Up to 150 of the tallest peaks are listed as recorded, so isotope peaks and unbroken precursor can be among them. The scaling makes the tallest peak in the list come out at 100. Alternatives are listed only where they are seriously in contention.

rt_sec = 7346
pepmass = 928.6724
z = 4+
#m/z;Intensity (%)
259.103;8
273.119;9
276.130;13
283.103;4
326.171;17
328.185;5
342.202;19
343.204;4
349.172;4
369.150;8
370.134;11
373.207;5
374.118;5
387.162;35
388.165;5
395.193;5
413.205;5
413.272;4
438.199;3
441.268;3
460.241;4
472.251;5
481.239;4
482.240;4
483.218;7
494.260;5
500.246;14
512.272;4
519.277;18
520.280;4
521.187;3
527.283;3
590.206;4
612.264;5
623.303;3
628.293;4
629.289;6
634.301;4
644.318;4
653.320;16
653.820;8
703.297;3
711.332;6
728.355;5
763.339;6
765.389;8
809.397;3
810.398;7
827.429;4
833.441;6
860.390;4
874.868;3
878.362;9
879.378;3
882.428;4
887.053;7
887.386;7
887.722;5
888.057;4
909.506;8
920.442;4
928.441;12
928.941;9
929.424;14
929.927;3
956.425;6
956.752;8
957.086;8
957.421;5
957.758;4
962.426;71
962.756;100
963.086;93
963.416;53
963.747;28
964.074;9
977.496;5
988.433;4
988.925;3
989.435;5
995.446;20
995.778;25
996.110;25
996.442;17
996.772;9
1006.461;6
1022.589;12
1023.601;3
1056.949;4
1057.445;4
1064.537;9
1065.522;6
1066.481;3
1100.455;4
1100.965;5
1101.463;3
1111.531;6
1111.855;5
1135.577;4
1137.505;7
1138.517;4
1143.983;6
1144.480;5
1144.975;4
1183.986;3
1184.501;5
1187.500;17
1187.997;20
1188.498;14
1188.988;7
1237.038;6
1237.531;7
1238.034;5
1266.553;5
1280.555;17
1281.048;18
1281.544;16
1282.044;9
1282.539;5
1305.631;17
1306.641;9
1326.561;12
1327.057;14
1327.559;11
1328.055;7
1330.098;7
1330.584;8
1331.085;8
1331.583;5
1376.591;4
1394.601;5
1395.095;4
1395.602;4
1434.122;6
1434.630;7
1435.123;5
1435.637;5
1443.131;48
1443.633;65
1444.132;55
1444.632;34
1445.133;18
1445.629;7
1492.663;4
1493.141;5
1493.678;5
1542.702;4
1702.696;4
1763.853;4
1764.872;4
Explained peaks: b(3) (259.103); int. SGQ (273.119); int. VPE (326.171); int. EVV (328.185); int. IEV (342.202); int. IEV iso1 (343.204); y(3) (349.172); b(4)-H2O (369.150); b(4)-NH3 (370.134); int. VSVS (373.207); b(4) (387.162); b(4) iso1 (388.165); int. PEVS (413.205); int. IEVV (441.268); a(5) (472.251); b(5)-NH3 (483.218); b(5) (500.246); int. PEVSV (512.272); y(5) (519.277); y(5) iso1 (520.280); b(6)-NH3 (612.264); b(6) (629.289); y(6) (634.301); b(7)-NH3 (711.332); b(7) (728.355); y(7) (763.339); b(8)-NH3 (810.398); b(8) (827.429); y(8) (878.362); y(25)^3 (887.053); y(25)^3 iso1 (887.386); y(25)^3 iso2 (887.722); y(25)^3 iso3 (888.057); y(27)^3 (962.426); y(27)^3 iso1 (962.756); y(27)^3 iso2 (963.086); y(27)^3 iso3 (963.416); y(18)^2 (988.433); y(9)-NH3 (989.435); y(28)^3 (995.446); y(28)^3 iso1 (995.778); y(28)^3 iso2 (996.110); y(28)^3 iso3 (996.442); y(9) (1006.461); y(19)^2 (1056.949); y(19)^2 iso1 (1057.445); y(20)^2 (1100.455); y(20)^2 iso1 (1100.965); y(20)^2 iso2 (1101.463); b(11)-NH3 (1135.577); y(10) (1137.505); y(10) iso1 (1138.517); y(21)^2 (1143.983); y(21)^2 iso1 (1144.480); y(21)^2 iso2 (1144.975); y(22)^2 (1187.500); y(22)^2 iso1 (1187.997); y(22)^2 iso2 (1188.498); y(23)^2 (1237.038); y(23)^2 iso1 (1237.531); y(23)^2 iso2 (1238.034); y(11) (1266.553); y(24)^2 (1280.555); y(24)^2 iso1 (1281.048); y(24)^2 iso2 (1281.544); y(24)^2 iso3 (1282.044); y(25)^2 (1330.098); y(26)^2 (1394.601); y(26)^2 iso1 (1395.095); y(26)^2 iso2 (1395.602); y(27)-H2O^2 (1434.122); y(27)-H2O^2 iso1 (1434.630); y(27)-H2O^2 iso2 (1435.123); y(27)^2 (1443.131); y(27)^2 iso1 (1443.633); y(27)^2 iso2 (1444.132); y(27)^2 iso3 (1444.632); y(28)^2 (1492.663); y(15) (1702.696)
Top candidate: NSGQIEVVPEVSVSSSHSSVSSC(+45.99)LEMKDEDGLDSK (almost certain, 99%)
Modifications: methylthio (MMTS) blocking on C23
Molecular formula: C150H247N41O62S3
Precursor mass error: +0.2 ppm
Matched intensity: 70%
Backbone bonds with an ion: 24 of 34
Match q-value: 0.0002
Protein: PHD finger protein 3 (PHF3, Q92576)
Location: 203-237

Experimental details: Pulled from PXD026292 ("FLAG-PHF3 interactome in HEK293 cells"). The material is from Homo sapiens. Digest: trypsin. The peptide ions were fragmented by HCD; the mass spectrometer was Q Exactive.